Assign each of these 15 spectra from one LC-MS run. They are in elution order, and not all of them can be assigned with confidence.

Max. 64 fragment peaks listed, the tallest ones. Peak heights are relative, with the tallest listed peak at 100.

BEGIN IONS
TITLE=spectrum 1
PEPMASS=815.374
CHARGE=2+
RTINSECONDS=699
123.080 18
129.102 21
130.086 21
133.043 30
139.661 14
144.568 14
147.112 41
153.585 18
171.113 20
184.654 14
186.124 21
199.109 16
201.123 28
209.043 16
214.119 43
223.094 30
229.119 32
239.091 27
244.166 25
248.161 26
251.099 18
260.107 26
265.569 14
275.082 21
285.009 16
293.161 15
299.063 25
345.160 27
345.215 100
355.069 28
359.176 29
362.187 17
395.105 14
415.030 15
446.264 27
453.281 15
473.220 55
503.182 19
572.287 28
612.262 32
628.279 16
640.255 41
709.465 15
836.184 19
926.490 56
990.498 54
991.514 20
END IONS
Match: DLC(cam)NHPSNVM(ox)TPTK, 0.99
Molecular formula: C66H108N20O24S2
Intensity explained: 37%
Protein match: Probable cytosol aminopeptidase (pepA, A0A0K2G6Y2)
Ion assignments: {"y1": 147.11, "y2": 248.16, "y3": 345.22, "y4": 446.26, "y9": 990.50, "b2": 229.12, "b5": 640.26, "y1-H2O": 129.10, "y1-NH3": 130.09, "a2": 201.12, "a5": 612.26, "immonium C(cam)": 133.04}

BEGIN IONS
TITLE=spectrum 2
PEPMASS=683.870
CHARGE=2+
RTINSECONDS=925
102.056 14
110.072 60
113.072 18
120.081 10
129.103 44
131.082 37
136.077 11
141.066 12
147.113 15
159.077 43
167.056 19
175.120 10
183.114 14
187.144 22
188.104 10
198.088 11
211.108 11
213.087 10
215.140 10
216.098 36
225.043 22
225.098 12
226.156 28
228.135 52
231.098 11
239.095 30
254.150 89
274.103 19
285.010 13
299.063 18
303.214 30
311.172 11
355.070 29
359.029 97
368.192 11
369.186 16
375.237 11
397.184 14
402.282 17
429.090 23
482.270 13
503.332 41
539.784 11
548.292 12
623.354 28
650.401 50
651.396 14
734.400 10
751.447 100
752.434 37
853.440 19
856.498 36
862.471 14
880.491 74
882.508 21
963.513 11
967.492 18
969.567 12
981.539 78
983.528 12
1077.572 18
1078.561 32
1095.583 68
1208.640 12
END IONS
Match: GTLNTETFTVRK, 0.99
Molecular formula: C59H99N17O20
Intensity explained: 57%
Protein match: Large ribosomal subunit protein bL19 (rplS, A0A0K2GG95)
Ion assignments: {"y1": 147.11, "y2": 303.21, "y3": 402.28, "y4": 503.33, "y5": 650.40, "y6": 751.45, "y7": 880.49, "y8": 981.54, "y9": 1095.58, "y9²⁺": 548.29, "b2": 159.08, "y1-H2O": 129.10, "y8-H2O²⁺": 482.27, "y9-H2O": 1077.57, "y9-NH3": 1078.56, "y9-NH3²⁺": 539.78, "b2-H2O": 141.07, "b3-H2O": 254.15, "b4-H2O": 368.19, "a2": 131.08, "internal-TL-CO": 187.14, "internal-NT-CO": 188.10, "internal-NT-H2O": 198.09, "internal-TE-H2O": 213.09, "internal-TL": 215.14, "internal-NT": 216.10, "internal-LN": 228.14, "internal-TE": 231.10, "immonium E": 102.06, "immonium F": 120.08}

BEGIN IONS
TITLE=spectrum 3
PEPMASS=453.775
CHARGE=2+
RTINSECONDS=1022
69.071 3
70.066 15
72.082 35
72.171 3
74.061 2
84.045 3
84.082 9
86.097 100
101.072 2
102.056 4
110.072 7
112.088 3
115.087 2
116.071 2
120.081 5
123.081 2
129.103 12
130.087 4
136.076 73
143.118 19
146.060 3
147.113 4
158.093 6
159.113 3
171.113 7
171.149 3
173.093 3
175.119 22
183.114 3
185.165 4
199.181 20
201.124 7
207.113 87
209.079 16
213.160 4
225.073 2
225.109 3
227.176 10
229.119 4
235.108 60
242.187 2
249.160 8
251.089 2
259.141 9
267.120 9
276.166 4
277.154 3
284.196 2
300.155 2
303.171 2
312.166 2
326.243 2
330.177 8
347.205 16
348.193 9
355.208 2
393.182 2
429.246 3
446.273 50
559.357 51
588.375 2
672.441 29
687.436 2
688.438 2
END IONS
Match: AYIIVATR, 0.99
Molecular formula: C42H71N11O11
Intensity explained: 80%
Protein match: Putative Nitrite oxidoreductase, alpha subunit (NITMOv2_4538, A0A0K2GJY5)
Ion assignments: {"y1": 175.12, "y2": 276.17, "y3": 347.21, "y4": 446.27, "y5": 559.36, "y6": 672.44, "b2": 235.11, "b3": 348.19, "y1-NH3": 158.09, "y2-NH3": 259.14, "y4-NH3": 429.25, "a2": 207.11, "internal-VA-CO": 143.12, "internal-VA": 171.11, "internal-AT": 173.09, "internal-IV-CO": 185.17, "internal-II-CO": 199.18, "internal-IV": 213.16, "internal-II": 227.18, "internal-YI-CO": 249.16, "internal-YI": 277.15, "internal-IVA": 284.20, "internal-IIV": 326.24, "immonium V": 72.08, "immonium T": 74.06, "immonium L/I": 86.10, "immonium R-NH3": 112.09, "immonium Y": 136.08}

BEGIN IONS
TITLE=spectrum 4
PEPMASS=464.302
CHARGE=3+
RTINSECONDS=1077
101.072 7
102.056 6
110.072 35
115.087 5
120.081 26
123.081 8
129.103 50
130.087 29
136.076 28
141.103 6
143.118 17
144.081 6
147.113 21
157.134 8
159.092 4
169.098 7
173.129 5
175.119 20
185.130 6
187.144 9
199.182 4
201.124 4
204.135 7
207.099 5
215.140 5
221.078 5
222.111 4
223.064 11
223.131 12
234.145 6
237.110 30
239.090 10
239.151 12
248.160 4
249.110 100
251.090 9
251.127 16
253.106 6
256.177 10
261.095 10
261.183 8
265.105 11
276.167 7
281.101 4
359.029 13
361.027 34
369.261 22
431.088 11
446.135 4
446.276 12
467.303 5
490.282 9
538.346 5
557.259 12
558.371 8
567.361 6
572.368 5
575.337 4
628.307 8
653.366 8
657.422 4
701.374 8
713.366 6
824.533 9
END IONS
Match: VRIPTPLRPLTK, 0.99
Molecular formula: C64H115N19O15
Intensity explained: 22%
Protein match: Molybdopterin synthase sulfur carrier subunit (NITMOv2_2400, A0A0K2GCY2)
Ion assignments: {"y1": 147.11, "y2": 248.16, "y7": 824.53, "b2": 256.18, "b3": 369.26, "b5": 567.36, "b8²⁺": 467.30, "b10²⁺": 572.37, "y1-H2O": 129.10, "y1-NH3": 130.09, "b2-NH3": 239.15}

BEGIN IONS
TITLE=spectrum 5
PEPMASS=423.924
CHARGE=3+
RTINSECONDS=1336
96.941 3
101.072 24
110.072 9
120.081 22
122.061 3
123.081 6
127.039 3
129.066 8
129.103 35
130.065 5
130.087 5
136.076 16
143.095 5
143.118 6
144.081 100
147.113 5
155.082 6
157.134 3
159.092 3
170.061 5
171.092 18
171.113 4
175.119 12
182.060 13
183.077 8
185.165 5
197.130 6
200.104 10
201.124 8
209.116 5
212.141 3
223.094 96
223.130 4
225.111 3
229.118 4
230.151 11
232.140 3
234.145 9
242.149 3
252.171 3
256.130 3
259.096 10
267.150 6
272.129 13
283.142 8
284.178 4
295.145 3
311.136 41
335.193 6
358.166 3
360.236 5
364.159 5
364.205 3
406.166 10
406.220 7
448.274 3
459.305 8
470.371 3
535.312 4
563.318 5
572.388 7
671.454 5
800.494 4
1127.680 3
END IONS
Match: AGIVEEVLVGRK, 0.90
Molecular formula: C56H100N16O17
Intensity explained: 16%
Protein match: Outer membrane protein assembly factor BamE domain-containing protein (NITMOv2_0246, A0A0K2G6X8)
Ion assignments: {"y1": 147.11, "y3": 360.24, "y4": 459.31, "y5": 572.39, "y6": 671.45, "y7": 800.49, "b2": 129.07, "b3": 242.15, "y1-H2O": 129.10, "y1-NH3": 130.09, "a2": 101.07}

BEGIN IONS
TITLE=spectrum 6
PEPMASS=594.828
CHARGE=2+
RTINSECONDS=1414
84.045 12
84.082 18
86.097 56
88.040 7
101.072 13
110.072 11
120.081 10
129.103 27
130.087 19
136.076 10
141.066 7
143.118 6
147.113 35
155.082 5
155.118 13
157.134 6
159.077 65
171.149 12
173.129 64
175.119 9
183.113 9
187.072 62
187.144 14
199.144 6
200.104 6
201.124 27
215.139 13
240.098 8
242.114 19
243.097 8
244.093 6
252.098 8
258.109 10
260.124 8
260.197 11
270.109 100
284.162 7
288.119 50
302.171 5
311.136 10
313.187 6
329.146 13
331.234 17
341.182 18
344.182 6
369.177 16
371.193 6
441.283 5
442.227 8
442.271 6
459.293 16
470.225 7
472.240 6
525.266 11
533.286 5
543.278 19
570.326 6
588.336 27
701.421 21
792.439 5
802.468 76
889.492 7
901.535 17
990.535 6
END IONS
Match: DATVTIEQAIK, 0.99
Molecular formula: C51H89N13O19
Intensity explained: 81%
Protein match: PepSY domain-containing protein (NITMOv2_3764, A0A0K2GGR9)
Ion assignments: {"y1": 147.11, "y2": 260.20, "y3": 331.23, "y4": 459.29, "y5": 588.34, "y6": 701.42, "y7": 802.47, "y8": 901.54, "b2": 187.07, "b3": 288.12, "y1-H2O": 129.10, "y1-NH3": 130.09, "y4-H2O": 441.28, "y4-NH3": 442.27, "y5-H2O": 570.33, "b3-H2O": 270.11, "b4-H2O": 369.18, "b5-H2O": 470.23, "a1": 88.04, "a2": 159.08, "a3": 260.12, "internal-TV-CO": 173.13, "internal-TV-H2O": 183.11, "internal-TI-CO": 187.14, "internal-QA": 200.10, "internal-TV": 201.12, "internal-TI": 215.14, "internal-EQ-H2O": 240.10, "internal-EQ": 258.11, "internal-TVT-H2O": 284.16, "internal-TVT": 302.17, "internal-EQA-H2O": 311.14, "internal-QAI": 313.19, "internal-EQA": 329.15, "internal-TIE": 344.18, "internal-IEQ": 371.19, "internal-IEQA": 442.23, "internal-TIEQ": 472.24, "immonium E-H2O": 84.05, "immonium K-NH3": 84.08, "immonium L/I": 86.10, "immonium Q": 101.07}

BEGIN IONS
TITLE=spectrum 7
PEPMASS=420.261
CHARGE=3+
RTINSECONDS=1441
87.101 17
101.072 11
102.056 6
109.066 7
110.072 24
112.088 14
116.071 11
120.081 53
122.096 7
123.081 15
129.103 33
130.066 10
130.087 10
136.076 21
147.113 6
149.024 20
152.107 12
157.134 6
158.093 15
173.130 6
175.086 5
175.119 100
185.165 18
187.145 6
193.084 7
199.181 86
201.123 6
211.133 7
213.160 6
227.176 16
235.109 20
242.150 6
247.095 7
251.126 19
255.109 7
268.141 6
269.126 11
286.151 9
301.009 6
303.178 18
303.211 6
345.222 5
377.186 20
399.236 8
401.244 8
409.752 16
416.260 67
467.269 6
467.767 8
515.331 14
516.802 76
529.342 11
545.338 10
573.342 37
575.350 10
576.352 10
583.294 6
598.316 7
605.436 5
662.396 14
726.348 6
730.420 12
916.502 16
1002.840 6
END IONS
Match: LLVDRFVIQR, 0.99
Molecular formula: C58H99N17O14
Intensity explained: 58%
Protein match: Precorrin-3B C(17)-methyltransferase (NITMOv2_1600, A0A0K2GAY4)
Ion assignments: {"y1": 175.12, "y2": 303.18, "y3": 416.26, "y4": 515.33, "y5": 662.40, "y6²⁺": 409.75, "y7²⁺": 467.27, "y8²⁺": 516.80, "y9²⁺": 573.34, "b2": 227.18, "y1-NH3": 158.09, "y2-NH3": 286.15, "y3-NH3": 399.24, "y6-NH3²⁺": 401.24, "y7-NH3": 916.50, "a2": 199.18, "internal-LV-CO": 185.17, "internal-LV": 213.16, "internal-IQ": 242.15, "immonium Q": 101.07, "immonium R-NH3": 112.09, "immonium F": 120.08}

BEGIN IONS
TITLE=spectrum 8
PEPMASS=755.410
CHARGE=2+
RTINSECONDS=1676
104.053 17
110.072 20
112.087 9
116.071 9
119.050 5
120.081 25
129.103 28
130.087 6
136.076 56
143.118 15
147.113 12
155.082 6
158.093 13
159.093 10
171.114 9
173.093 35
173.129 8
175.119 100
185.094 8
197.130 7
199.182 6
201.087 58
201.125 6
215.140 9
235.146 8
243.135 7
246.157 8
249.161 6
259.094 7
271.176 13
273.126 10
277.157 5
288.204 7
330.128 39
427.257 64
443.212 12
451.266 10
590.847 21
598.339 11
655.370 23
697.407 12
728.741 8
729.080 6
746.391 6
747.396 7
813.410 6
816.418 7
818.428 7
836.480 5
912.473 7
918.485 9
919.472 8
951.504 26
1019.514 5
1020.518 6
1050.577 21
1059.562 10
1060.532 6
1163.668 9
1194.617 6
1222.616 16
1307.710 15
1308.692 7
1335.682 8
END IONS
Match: AEELVDRVFYIR, 0.99
Molecular formula: C69H108N18O20
Intensity explained: 71%
Protein match: Putative Type IV pili biogenesis protein PilQ (NITMOv2_1246, A0A0K2G9X9)
Ion assignments: {"y1": 175.12, "y2": 288.20, "y3": 451.27, "y4": 598.34, "y5": 697.41, "y6²⁺": 427.26, "y9²⁺": 590.85, "y10²⁺": 655.37, "b2": 201.09, "b3": 330.13, "b4": 443.21, "b7": 813.41, "b8": 912.47, "b9": 1059.56, "b10": 1222.62, "b11": 1335.68, "y1-NH3": 158.09, "y2-NH3": 271.18, "y6-NH3": 836.48, "y7-NH3": 951.50, "y8-NH3": 1050.58, "y9-NH3": 1163.67, "a2": 173.09, "a10": 1194.62, "a11": 1307.71, "parent-H2O²⁺": 746.39, "internal-EL-CO": 215.14, "internal-EL": 243.14, "internal-YI-CO": 249.16, "internal-EE": 259.09, "internal-YI": 277.16, "immonium R-NH3": 112.09, "immonium F": 120.08, "immonium Y": 136.08}

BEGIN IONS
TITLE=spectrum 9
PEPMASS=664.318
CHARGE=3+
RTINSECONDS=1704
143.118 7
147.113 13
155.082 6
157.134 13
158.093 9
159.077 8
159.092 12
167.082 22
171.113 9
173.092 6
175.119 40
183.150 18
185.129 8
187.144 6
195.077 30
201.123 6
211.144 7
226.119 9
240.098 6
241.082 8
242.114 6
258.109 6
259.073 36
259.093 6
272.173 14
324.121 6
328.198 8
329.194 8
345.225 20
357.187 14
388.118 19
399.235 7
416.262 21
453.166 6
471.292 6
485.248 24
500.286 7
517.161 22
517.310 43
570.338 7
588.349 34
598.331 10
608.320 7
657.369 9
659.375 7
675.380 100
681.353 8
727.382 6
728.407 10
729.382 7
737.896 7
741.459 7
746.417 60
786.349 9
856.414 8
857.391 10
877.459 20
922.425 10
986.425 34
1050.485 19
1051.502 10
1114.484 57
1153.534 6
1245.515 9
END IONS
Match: (pyro)-QM(ox)EEIRAEQMASATAGLR, 0.99
Molecular formula: C80H135N25O30S2
Intensity explained: 78%
Protein match: Peptidoglycan-associated protein (pal, A0A0K2GHI3)
Ion assignments: {"y1": 175.12, "y3": 345.23, "y4": 416.26, "y5": 517.31, "y6": 588.35, "y7": 675.38, "y8": 746.42, "y9": 877.46, "y13²⁺": 681.35, "y14²⁺": 737.90, "b2": 259.07, "b3": 388.12, "b4": 517.16, "b6": 786.35, "b7": 857.39, "b8": 986.43, "b9": 1114.48, "b10": 1245.52, "y1-NH3": 158.09, "y3-NH3": 328.20, "y4-NH3": 399.24, "y5-NH3": 500.29, "y6-H2O": 570.34, "y7-H2O": 657.37, "y8-H2O": 728.41, "b2-CH4SO": 195.08, "b3-CH4SO": 324.12, "b4-CH4SO": 453.17, "b8-CH4SO": 922.43, "b9-CH4SO": 1050.49, "internal-GL-CO": 143.12, "internal-AT-H2O": 155.08, "internal-AS": 159.08, "internal-GL": 171.11, "internal-AT": 173.09, "internal-EQ-H2O": 240.10, "internal-EE-H2O": 241.08, "internal-EQ": 258.11, "internal-EE": 259.09, "internal-RAE": 357.19, "internal-RAEQ": 485.25}

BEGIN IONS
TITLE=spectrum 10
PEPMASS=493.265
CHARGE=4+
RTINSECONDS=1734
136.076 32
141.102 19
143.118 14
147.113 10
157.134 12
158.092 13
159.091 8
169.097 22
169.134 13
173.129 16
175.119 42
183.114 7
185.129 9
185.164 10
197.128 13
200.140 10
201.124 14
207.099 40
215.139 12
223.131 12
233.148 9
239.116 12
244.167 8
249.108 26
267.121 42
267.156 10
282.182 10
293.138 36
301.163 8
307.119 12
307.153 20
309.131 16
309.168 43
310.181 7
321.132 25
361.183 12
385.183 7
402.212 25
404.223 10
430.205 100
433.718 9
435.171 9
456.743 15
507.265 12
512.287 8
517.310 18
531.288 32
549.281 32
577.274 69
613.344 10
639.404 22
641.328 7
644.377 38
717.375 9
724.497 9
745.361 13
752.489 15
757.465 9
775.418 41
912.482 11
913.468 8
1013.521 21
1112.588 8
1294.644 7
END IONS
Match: RSGEFPALVTHMIAVGER, 0.99
Molecular formula: C86H140N26O25S
Intensity explained: 43%
Protein match: General secretion pathway protein F (gspF, A0A0K2GC48)
Ion assignments: {"y1": 175.12, "y3": 361.18, "y5": 531.29, "y6": 644.38, "y7": 775.42, "y8": 912.48, "y8²⁺": 456.74, "y9": 1013.52, "y9²⁺": 507.27, "y10": 1112.59, "y11²⁺": 613.34, "b3": 301.16, "b4": 430.21, "b5": 577.27, "b7": 745.36, "y1-NH3": 158.09, "a4": 402.21, "a5": 549.28, "a7": 717.38, "internal-PAL": 282.18}

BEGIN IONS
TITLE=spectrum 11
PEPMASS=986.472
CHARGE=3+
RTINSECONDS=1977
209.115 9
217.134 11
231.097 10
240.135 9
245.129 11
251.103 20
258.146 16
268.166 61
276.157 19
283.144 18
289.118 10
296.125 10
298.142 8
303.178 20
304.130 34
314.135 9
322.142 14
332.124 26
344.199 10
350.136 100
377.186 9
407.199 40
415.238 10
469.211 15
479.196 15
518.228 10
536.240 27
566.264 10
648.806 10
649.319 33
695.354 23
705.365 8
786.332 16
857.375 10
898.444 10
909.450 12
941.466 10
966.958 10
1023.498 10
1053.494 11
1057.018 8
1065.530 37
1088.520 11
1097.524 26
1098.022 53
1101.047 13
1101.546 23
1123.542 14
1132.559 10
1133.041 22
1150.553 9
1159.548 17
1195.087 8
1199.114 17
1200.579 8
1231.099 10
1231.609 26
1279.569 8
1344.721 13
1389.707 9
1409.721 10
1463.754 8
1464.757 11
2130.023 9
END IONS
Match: EGYFPVAPTDTQQDIRTEM(ox)ILEMEK, 0.90
Molecular formula: C128H201N31O45S2
Intensity explained: 58%
Protein match: Glutamine synthetase (glnA, A0A0K2G9R8)
Ion assignments: {"y2": 276.16, "y3": 407.20, "y4": 536.24, "y5": 649.32, "y7": 909.45, "y18²⁺": 1097.52, "y19²⁺": 1133.04, "y21²⁺": 1231.10, "b3": 350.14, "y2-H2O": 258.15, "y4-H2O": 518.23, "y11-CH4SO": 1344.72, "y18-CH4SO²⁺": 1065.53, "y18-H2O²⁺": 1088.52, "y19-CH4SO²⁺": 1101.05, "b3-H2O": 332.12, "b4-H2O": 479.20, "a3": 322.14, "internal-PVA": 268.17, "internal-PTD-H2O": 296.13, "internal-PTD": 314.14, "internal-FPV": 344.20, "internal-FPVA": 415.24, "y18²⁺ 13C": 1098.02, "y19-CH4SO²⁺ 13C": 1101.55, "y21²⁺ 13C": 1231.61}

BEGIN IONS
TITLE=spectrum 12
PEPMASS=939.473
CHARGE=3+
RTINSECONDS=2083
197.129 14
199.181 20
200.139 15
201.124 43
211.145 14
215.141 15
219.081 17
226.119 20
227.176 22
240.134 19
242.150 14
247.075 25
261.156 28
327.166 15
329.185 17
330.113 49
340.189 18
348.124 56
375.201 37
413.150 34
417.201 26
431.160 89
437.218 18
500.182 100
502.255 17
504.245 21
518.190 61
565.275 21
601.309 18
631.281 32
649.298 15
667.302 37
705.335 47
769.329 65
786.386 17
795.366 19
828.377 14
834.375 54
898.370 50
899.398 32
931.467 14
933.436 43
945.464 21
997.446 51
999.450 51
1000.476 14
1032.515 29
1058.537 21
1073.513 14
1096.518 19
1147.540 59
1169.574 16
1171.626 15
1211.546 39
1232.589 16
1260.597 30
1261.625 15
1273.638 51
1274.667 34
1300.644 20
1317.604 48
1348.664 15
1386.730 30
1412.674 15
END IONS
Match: SLQGSSVTDRLEIIGGGFGFQYENNK, 0.90
Molecular formula: C123H190N34O42
Intensity explained: 21%
Protein match: Uncharacterized protein (NITMOv2_2998, A0A0K2GEN2)
Ion assignments: {"y2": 261.16, "y3": 375.20, "y4": 504.25, "y5": 667.30, "y6": 795.37, "y8": 999.45, "y12": 1317.60, "b2": 201.12, "b3": 329.19, "b12": 1273.64, "b13": 1386.73, "y5-H2O": 649.30, "y13-H2O": 1412.67}

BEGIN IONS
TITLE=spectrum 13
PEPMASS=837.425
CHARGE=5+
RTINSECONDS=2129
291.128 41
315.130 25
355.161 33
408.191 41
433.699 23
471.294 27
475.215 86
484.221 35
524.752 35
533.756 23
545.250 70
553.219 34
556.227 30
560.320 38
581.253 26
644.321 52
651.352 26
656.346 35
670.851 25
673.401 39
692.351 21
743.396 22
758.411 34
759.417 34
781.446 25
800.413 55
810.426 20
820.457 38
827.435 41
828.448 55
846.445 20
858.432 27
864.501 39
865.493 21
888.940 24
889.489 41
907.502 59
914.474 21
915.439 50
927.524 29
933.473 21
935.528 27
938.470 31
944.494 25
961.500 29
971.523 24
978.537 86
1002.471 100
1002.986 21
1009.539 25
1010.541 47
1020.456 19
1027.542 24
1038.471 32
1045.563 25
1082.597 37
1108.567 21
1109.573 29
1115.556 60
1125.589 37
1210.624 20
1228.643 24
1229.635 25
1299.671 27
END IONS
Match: M(ox)NTVHVGETVPEQFKLDLKAEQEMLALLSDGVVHC(cam)TK, 0.80; MNTVHVGETVPEQFKLDLKAEQEM(ox)LALLSDGVVHC(cam)TK, 0.10
The doubt is over which residue is modified.
Protein match: Bacterioferritin (bfrB, A0A0K2G8K8)
Ion assignments under the best match: {"y3": 408.19, "y4": 545.25, "y5": 644.32, "y6": 743.40, "y7": 800.41, "y8": 915.44, "y9": 1002.47, "y10": 1115.56, "y11": 1228.64, "y12": 1299.67, "y11-H2O": 1210.62, "b5-H2O": 581.25, "b5-H2O²⁺": 291.13, "b8-H2O²⁺": 433.70, "b9-H2O²⁺": 484.22, "b10-H2O²⁺": 533.76, "internal-PEQ": 355.16}

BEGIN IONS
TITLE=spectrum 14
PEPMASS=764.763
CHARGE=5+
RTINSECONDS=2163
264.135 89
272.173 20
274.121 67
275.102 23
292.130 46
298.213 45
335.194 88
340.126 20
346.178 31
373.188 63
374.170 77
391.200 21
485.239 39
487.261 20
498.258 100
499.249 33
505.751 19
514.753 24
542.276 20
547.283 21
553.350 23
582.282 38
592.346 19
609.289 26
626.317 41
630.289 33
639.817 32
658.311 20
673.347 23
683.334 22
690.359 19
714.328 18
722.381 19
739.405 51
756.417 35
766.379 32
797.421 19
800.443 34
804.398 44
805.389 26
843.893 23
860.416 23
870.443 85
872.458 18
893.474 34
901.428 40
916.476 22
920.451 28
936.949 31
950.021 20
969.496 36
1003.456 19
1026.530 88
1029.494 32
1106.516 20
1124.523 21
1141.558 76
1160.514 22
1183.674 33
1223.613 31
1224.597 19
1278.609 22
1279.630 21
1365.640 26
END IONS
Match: QYVIFGNHSLFGHFDWANTGYSHDGVMLQYSTK, 0.90
Molecular formula: C176H243N45O50S
Intensity explained: 62%
Protein match: Alginate export domain-containing protein (NITMOv2_4425, A0A0K2GIM6)
Ion assignments: {"y3": 335.19, "y4": 498.26, "y5": 626.32, "y6": 739.41, "y7": 870.44, "y8": 969.50, "y9": 1026.53, "y10": 1141.56, "y11": 1278.61, "y11²⁺": 639.82, "y12": 1365.64, "y12²⁺": 683.33, "y15²⁺": 843.89, "y20²⁺": 1160.51, "b2": 292.13, "b3": 391.20, "y5-NH3": 609.29, "y6-NH3": 722.38, "y10-NH3": 1124.52, "b2-H2O": 274.12, "b2-NH3": 275.10, "b3-H2O": 373.19, "b3-NH3": 374.17, "b4-NH3": 487.26, "b6-H2O": 690.36, "b7-H2O": 804.40, "b7-NH3": 805.39, "b9-NH3": 1029.49, "b9-H2O²⁺": 514.75, "b12-H2O²⁺": 673.35, "a2": 264.14, "internal-SHD": 340.13}

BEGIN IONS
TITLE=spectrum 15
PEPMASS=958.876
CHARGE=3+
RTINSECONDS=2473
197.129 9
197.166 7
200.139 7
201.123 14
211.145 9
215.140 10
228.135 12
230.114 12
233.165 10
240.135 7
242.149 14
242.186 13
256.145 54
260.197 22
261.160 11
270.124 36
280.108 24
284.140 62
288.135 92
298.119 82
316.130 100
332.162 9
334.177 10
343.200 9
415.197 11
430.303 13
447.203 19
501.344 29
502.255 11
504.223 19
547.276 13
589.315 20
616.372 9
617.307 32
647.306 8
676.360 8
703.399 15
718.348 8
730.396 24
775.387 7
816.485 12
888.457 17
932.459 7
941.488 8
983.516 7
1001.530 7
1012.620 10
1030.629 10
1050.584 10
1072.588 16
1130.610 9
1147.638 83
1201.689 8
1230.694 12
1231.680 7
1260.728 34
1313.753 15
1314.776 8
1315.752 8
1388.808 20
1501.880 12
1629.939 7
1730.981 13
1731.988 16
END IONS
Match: EWVPWYGLITQLKLPSFLSDAGILK, 0.90
Molecular formula: C140H212N30O35
Intensity explained: 77%
Protein match: Outer membrane protein assembly factor BamA (NITMOv2_3540, A0A0K2GH52)
Ion assignments: {"y2": 260.20, "y4": 430.30, "y5": 501.34, "y6": 616.37, "y7": 703.40, "y8": 816.49, "y10": 1050.58, "y11": 1147.64, "y12": 1260.73, "y13": 1388.81, "y14": 1501.88, "y15": 1629.94, "y16": 1730.98, "y22²⁺": 1230.69, "b2": 316.13, "b3": 415.20, "y2-H2O": 242.19, "y7-H2O²⁺": 343.20, "y11-NH3": 1130.61, "b2-H2O": 298.12, "a2": 288.14, "internal-VP": 197.13, "internal-LS": 201.12, "internal-LP": 211.15, "internal-IT": 215.14, "internal-TQ": 230.11, "internal-FL-CO": 233.17, "internal-QL": 242.15, "internal-PW-CO": 256.15, "internal-FL": 261.16, "internal-PW": 284.14, "internal-PSF": 332.16, "internal-YGL": 334.18, "internal-PWY": 447.20, "internal-PWYG": 504.22, "internal-PWYGL": 617.31, "internal-PSFLSD": 647.31, "internal-PWYGLI": 730.40, "y16 13C": 1731.99}

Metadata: The biological source of the sample is Nitrospira moscoviensis. Sample details: strain: M-1; genome: NZ_CP011801.1; material: cells; medium: NOB mineral salts medium with nitrite; setting: membrane bioreactor, steady state; extract: membrane protein fraction (DDM solubilised). Digestion was done with trypsin. Spectra were acquired on Q Exactive.